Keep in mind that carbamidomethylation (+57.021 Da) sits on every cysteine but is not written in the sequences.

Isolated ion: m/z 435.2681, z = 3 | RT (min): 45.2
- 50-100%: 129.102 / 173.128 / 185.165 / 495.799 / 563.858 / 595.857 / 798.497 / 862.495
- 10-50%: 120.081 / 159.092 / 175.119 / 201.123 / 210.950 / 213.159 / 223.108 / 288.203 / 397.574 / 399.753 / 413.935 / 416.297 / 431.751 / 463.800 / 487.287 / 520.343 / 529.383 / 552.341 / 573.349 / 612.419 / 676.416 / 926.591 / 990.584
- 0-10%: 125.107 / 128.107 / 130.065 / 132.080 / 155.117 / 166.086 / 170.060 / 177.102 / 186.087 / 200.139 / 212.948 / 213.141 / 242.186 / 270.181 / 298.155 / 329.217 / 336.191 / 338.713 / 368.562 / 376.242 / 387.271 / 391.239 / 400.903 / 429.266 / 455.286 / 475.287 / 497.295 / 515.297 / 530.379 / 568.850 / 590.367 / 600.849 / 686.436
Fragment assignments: 175.119 = y1 +R | 288.203 = y2 +I | 416.297 = y3 +K | 529.383 = y4 +I | 676.416 = y5 +M(+15.99) | 338.713 = y5++ | 862.495 = y6 +W | 431.751 = y6++ | 990.584 = y7 +K | 495.799 = y7++ | 552.341 = y8++ +I | 368.562 = y8+++ | 595.857 = y9++ +S | 397.574 = y9+++ | 201.123 = b2 +LS | 200.139 = y3-NH3++ | 612.419 = y5-CH4SO | 798.497 = y6-CH4SO | 399.753 = y6-CH4SO++ | 926.591 = y7-CH4SO | 463.800 = y7-CH4SO++ | 487.287 = y7-NH3++ | 520.343 = y8-CH4SO++ | 563.858 = y9-CH4SO++ | 213.141 = b4-NH3++ | 173.128 = a2 | 413.935 = parent-CH4SO+++ | 429.266 = parent-H2O+++ | 242.186 = int. IK | 329.217 = int. SIK | 515.297 = int. SIKW | 159.092 = imm W
Putative peptide: LSIKWM(+15.99)IKIR
Estimated confidence: firm, 99%
Monoisotopic mass: 1302.7846 Da
Cleavages seen: 9 of 9
Protein match: Proton-activated chloride channel (PACC1, Q9H813)
Position in protein: 326-335

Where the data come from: The sample is from Homo sapiens. For digestion, trypsin was used. Fragmentation: HCD.